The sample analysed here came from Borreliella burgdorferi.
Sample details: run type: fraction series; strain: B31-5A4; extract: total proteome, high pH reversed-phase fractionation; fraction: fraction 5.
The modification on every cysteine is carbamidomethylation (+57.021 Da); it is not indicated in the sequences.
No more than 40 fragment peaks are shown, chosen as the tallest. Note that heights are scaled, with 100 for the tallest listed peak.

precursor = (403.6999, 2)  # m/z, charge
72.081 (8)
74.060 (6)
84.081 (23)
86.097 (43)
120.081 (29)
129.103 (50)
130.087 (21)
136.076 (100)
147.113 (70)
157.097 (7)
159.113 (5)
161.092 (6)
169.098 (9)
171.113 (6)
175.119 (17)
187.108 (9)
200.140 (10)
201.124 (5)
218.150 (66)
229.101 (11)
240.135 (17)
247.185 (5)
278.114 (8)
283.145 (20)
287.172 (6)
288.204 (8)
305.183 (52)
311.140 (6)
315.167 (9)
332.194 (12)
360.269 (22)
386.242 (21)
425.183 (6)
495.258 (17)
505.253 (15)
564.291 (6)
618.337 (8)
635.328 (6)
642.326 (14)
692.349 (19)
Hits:
1. KN[Deamidated]EESAK 0.99
Elemental formula: C32H55N9O15; Monoisotopic mass: 805.3818 Da; Precursor neutral mass: 805.385 Da
Assigned peaks: immonium K-NH3 84.081; y1-H2O 129.103; y1-NH3 130.087; y1 147.113; y2-H2O 200.140; y2-NH3 201.124; y2 218.150; y3-H2O 287.172; y3 305.183